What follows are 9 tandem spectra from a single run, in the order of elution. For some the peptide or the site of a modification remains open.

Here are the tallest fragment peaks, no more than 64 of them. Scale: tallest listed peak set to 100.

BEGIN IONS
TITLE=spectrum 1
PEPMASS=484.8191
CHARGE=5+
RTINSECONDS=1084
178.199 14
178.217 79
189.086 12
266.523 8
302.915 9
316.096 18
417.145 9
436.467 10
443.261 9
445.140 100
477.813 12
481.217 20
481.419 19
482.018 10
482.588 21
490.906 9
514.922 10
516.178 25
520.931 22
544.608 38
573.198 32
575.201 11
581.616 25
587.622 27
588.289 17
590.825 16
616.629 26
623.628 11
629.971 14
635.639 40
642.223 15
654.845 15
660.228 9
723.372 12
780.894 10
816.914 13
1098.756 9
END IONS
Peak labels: 654.845: y12++, 723.372: y13++, 482.588: y13+++, 780.894: y14++, 520.931: y14+++, 544.608: y15+++, 587.622: y16+++, 616.629: y17+++, 635.639: y18+++, 316.096: b3, 445.140: b4, 516.178: b5, 573.198: b6, 660.228: b7, 642.223: b7-H2O, 417.145: a4, 481.217: p-H2O^5, 481.419: p-NH3^5, 189.086: int. ST
Top hit: M(ox)AD(-h2o)EAGSEADHEGTHSTKRGHAK, 0.35

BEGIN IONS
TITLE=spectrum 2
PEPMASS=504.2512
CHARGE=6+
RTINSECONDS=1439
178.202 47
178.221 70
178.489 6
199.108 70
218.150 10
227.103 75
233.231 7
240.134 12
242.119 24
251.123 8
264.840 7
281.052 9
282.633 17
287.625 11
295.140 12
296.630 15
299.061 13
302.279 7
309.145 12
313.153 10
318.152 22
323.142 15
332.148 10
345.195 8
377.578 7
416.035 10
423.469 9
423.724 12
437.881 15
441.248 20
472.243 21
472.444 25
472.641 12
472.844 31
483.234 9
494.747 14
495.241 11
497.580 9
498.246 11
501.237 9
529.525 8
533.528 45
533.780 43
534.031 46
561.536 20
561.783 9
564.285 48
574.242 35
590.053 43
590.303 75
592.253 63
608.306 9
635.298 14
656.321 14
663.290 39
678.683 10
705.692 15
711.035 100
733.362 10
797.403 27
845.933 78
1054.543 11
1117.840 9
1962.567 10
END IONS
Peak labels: 1054.543: y9, 656.321: y11++, 437.881: y11+++, 797.403: y14++, 845.933: y15++, 564.285: y15+++, 678.683: y18+++, 711.035: y19+++, 592.253: b5, 296.630: b5++, 663.290: b6, 332.148: b6++, 574.242: b5-H2O, 287.625: b5-H2O++, 323.142: b6-H2O++, 635.298: a6, 295.140: int. PSQ-H2O, 313.153: int. PSQ, 441.248: int. PSQK
Top hit: SRTC(cam)SAPEPSQKPPGKPC(cam)PGPAYEHRK picked at isotope +1, 0.90
Mods: carbamidomethylation on C4 and carbamidomethylation on C18 | Chemical formula: C128H203N41O40S2 | Protein match: Properdin (CFP, F7CGG5)

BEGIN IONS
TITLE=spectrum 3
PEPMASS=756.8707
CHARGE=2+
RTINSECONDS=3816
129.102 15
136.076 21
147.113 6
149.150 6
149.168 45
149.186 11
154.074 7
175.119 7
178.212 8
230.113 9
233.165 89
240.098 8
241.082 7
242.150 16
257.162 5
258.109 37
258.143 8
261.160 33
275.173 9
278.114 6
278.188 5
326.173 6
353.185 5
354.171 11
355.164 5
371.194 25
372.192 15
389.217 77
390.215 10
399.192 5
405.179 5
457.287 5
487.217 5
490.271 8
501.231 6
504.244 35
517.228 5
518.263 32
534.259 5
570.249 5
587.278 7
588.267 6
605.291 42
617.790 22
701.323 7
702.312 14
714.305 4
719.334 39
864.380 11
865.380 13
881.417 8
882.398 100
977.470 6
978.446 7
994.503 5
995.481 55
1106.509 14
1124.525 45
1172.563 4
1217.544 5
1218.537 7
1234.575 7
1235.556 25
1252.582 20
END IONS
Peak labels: 147.113: y1, 275.173: y2, 504.244: y4, 605.291: y5, 719.334: y6, 882.398: y7, 995.481: y8, 1252.582: y10, 261.160: b2, 389.217: b3, 518.263: b4, 1124.525: b9, 129.102: y1-H2O, 257.162: y2-H2O, 258.143: y2-NH3, 487.217: y4-NH3, 587.278: y5-H2O, 588.267: y5-NH3, 701.323: y6-H2O, 702.312: y6-NH3, 864.380: y7-H2O, 977.470: y8-H2O, 978.446: y8-NH3, 1234.575: y10-H2O, 1235.556: y10-NH3, 617.790: y10-H2O++, 372.192: b3-NH3, 501.231: b4-NH3, 1106.509: b9-H2O, 233.165: a2, 230.113: int. QE-CO, 240.098: int. QE-H2O, 242.150: int. LQ, 258.109: int. QE, 278.114: int. YN, 353.185: int. LQE-H2O, 371.194: int. LQE, 534.259: int. QEIY, 136.076: imm. Y
Top hit: FLQEIYNTN(deam)NQK, 0.65; alternatively FLQEIYNTNN(deam)QK, 0.30
The fragments leave the site open.

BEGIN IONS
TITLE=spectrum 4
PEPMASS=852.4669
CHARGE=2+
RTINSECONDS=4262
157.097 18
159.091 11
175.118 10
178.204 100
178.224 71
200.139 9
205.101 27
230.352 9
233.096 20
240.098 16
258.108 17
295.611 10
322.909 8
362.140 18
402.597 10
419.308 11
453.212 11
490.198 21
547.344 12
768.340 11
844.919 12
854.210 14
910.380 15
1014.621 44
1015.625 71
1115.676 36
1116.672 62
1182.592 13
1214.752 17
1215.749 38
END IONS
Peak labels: 547.344: y5, 1014.621: y9, 1115.676: y10, 1214.752: y11, 233.096: b2, 362.140: b3, 490.198: b4, 205.101: a2
Top hit: TMEQVTPELKSSILK, 0.90
Mods: none | Chemical formula: C74H130N18O25S | Precursor error: +1.0 ppm

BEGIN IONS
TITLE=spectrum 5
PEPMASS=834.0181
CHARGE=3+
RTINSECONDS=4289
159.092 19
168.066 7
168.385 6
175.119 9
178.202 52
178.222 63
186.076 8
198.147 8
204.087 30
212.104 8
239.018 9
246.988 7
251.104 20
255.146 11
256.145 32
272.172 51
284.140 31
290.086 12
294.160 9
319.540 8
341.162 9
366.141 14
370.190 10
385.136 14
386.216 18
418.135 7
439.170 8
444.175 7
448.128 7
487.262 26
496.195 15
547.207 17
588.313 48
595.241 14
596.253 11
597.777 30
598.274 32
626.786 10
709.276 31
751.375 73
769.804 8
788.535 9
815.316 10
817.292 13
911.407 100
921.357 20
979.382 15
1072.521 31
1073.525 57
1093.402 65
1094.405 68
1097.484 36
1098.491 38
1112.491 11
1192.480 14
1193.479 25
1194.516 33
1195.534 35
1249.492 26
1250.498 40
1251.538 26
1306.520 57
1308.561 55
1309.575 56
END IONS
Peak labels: 175.119: y1, 272.172: y2, 386.216: y3, 487.262: y4, 588.313: y5, 751.375: y6, 911.407: y7, 1097.484: y8, 597.777: y9++, 1251.538: y10, 1308.561: y11, 709.276: b5, 921.357: b7, 1093.402: b9, 547.207: b9++, 1192.480: b10, 1249.492: b11, 1306.520: b12, 255.146: y2-NH3, 251.104: a2, 212.104: int. NP, 256.145: int. PW-CO, 284.140: int. PW, 341.162: int. GPW, 385.136: int. PDGD, 444.175: int. PWC(cam), 159.092: imm. W, 598.274: y9++ iso1, 1094.405: b9 iso1, 1098.491: y8 iso1, 1250.498: b11 iso1, 1309.575: y11 iso1
Top hit: N(deam)YC(cam)RNPDGDVGGPWC(cam)YTTNPR, 0.55; alternatively NYC(cam)RN(deam)PDGDVGGPWC(cam)YTTNPR, 0.40
The fragments leave the site open.
Protein match: Plasminogen (PLG, P12545)

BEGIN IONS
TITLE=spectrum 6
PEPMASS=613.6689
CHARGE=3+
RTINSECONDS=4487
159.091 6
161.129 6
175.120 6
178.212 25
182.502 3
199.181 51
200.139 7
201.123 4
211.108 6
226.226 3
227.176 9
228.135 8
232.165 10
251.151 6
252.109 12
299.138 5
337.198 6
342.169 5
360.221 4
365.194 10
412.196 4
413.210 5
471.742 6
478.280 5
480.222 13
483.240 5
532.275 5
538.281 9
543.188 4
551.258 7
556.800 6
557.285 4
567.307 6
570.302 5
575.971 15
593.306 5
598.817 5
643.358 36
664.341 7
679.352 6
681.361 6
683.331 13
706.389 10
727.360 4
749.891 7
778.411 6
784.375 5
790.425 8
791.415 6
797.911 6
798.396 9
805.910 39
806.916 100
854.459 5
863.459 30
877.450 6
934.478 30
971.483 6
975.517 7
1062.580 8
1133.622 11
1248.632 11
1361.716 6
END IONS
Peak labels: -
Top hit: unidentified

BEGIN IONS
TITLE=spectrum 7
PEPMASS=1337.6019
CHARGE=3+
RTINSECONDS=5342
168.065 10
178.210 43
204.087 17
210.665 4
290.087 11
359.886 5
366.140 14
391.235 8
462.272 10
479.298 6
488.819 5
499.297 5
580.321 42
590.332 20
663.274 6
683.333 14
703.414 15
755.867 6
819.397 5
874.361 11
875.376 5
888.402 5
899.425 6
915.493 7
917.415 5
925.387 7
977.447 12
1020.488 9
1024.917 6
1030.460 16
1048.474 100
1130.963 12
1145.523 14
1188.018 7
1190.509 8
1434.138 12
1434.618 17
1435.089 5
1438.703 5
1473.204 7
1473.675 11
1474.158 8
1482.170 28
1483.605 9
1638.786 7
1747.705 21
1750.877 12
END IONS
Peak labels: 580.321: y5, 899.425: y8, 1030.460: y9, 1190.509: y10, 1747.705: y15, 874.361: y15++, 1024.917: y18++, 1130.963: y20++, 1482.170: y27++, 663.274: b6, 977.447: b10, 1048.474: b11, 1145.523: b12, 1438.703: b15, 819.397: b17++, 1750.877: b18, 1473.675: y27-NH3++, 888.402: b9-H2O, 391.235: int. PPPV, 462.272: int. PPPVA, 590.332: int. PPPVAQ
Top hit: KC(cam)SGTEGSVAAPPPVAQLPDAETPSEEDC(cam)MFGN(deam)GKGYR, 0.90
Mods: carbamidomethylation on C2, carbamidomethylation on C29 and deamidation on N33 | Chemical formula: C168H260N46O62S3 | Precursor error: +1.8 ppm | Protein match: Plasminogen (PLG, P12545)

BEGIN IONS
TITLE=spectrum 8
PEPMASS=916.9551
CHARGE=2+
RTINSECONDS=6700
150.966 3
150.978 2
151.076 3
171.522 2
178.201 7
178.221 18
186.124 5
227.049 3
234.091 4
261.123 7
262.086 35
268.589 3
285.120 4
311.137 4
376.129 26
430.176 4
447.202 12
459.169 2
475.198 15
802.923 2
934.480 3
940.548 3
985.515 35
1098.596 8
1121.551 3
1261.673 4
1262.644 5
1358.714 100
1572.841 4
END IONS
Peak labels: 985.515: y9, 1098.596: y10, 1358.714: y12, 262.086: b2, 376.129: b3, 475.198: b4, 234.091: a2, 447.202: a4, 261.123: int. PY
Top hit: TC(cam)NVPYIPN(-nh3)GVYSPLR, 0.35

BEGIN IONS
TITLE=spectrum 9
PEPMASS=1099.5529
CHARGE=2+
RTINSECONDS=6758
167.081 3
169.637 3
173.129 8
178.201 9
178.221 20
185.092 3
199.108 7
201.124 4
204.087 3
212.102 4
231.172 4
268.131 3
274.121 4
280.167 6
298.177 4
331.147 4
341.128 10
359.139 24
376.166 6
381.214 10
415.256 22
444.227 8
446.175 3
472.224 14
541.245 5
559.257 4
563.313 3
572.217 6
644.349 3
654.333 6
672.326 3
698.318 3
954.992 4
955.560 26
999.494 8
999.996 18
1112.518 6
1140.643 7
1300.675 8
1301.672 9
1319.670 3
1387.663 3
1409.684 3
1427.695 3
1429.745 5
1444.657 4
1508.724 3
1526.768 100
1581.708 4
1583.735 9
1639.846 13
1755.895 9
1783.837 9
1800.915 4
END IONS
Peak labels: 231.172: y2, 415.256: y4, 955.560: y9, 1140.643: y11, 1300.675: y12, 1526.768: y14, 1639.846: y15, 999.494: y18++, 201.124: b2, 298.177: b3, 559.257: b5, 1583.735: b14, 1783.837: b16, 280.167: b3-H2O, 381.214: b4-H2O, 541.245: b5-H2O, 654.333: b6-H2O, 173.129: a2, 167.081: int. PS-H2O, 185.092: int. PS, 199.108: int. PT, 274.121: int. C(cam)L, 341.128: int. PTC(cam)-H2O, 359.139: int. PTC(cam), 472.224: int. LPTC(cam), 572.217: int. PEC(cam)GQ, 698.318: int. PTC(cam)LPE, 999.996: y18++ iso1, 1301.672: y12 iso1
Top hit: SLPTC(cam)LPEC(cam)GQPSRSLPSLV, 0.99
Mods: carbamidomethylation on C5 and carbamidomethylation on C9 | Chemical formula: C93H156N26O31S2 | Precursor error: +1.9 ppm | Protein match: Mannan-binding lectin serine protease 1 (MASP1, F7HR39)

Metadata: Derived from Macaca mulatta. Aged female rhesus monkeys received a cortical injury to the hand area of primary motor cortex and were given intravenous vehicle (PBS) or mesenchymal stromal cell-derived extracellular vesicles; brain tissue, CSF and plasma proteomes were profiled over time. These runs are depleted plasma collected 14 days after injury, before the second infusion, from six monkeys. Conditions of this sample: material: depleted plasma; health: cortical injury of primary motor cortex; time: 14 days after injury (before second infusion). Cleaved with trypsin. The measurements used Orbitrap Fusion Lumos as the mass spectrometer and HCD for fragmentation.